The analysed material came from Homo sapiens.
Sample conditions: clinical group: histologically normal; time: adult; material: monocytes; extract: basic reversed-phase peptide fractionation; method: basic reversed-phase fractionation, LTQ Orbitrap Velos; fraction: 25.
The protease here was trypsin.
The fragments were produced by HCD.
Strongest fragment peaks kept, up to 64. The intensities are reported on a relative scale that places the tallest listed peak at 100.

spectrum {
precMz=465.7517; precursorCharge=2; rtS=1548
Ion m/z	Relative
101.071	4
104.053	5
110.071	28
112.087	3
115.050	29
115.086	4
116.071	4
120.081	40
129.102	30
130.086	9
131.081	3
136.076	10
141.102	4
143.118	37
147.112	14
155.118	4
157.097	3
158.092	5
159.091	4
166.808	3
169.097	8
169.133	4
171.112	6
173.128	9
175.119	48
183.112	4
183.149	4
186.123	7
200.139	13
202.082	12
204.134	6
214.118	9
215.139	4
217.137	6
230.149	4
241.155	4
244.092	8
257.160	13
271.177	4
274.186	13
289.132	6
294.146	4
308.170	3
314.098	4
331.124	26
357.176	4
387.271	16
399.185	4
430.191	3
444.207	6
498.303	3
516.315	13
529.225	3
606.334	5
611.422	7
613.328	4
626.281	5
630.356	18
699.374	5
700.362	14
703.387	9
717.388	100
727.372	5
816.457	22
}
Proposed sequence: [Carbamyl]-AVSNEIVR
Reliability: 99%
Not ruled out: none
Modifications: carbamylation on the N-terminus
Theoretical neutral mass: 929.4930 Da
Precursor mass error: -4.5 ppm
Source protein: Myeloperoxidase (MPO, P05164)
Residues: 229-236
Species: Homo sapiens
Neutral mass: 929.489 Da
Peak labels: Imm-R-NH3 112.09; b1 115.05; y1-NH3 158.09; y1 175.12; a2 186.12; internal-SN 202.08; b2 214.12; internal-NE 244.09; y2-NH3 257.16; y2 274.19; internal-SNE 331.12; internal-NEI 357.18; y3 387.27; internal-VSNE 430.19; internal-SNEI 444.21; y4-H2O 498.30; y4 516.32; y5-NH3 613.33; y5 630.36; y6-H2O 699.37; y6-NH3 700.36; y6 717.39; y7 816.46